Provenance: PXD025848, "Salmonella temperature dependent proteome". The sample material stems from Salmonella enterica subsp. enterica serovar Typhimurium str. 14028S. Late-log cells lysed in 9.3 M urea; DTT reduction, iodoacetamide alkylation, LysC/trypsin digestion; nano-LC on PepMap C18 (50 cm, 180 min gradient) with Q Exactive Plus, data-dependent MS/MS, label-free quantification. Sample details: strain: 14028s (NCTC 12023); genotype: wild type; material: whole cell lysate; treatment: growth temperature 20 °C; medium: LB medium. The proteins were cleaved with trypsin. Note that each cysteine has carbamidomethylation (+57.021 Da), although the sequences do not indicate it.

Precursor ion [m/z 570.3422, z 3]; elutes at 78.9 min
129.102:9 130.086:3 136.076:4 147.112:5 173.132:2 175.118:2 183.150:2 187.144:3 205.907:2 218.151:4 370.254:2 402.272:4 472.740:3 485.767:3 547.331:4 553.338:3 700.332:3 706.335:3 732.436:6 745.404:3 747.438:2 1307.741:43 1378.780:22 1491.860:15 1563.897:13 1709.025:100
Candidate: RRITVLPQEVDALAK [very high, 99%]
PTMs: none
Cleavages seen: 7 of 14
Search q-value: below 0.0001
Annotation: 129.102 y1-H2O | 130.086 y1-NH3 | 147.112 y1 | 218.151 y2 | 370.254 b6++ | 402.272 y4 | 485.767 y9++ | 547.331 b9++ | 745.404 y7 | 1307.741 b11 | 1378.780 b12 | 1491.860 b13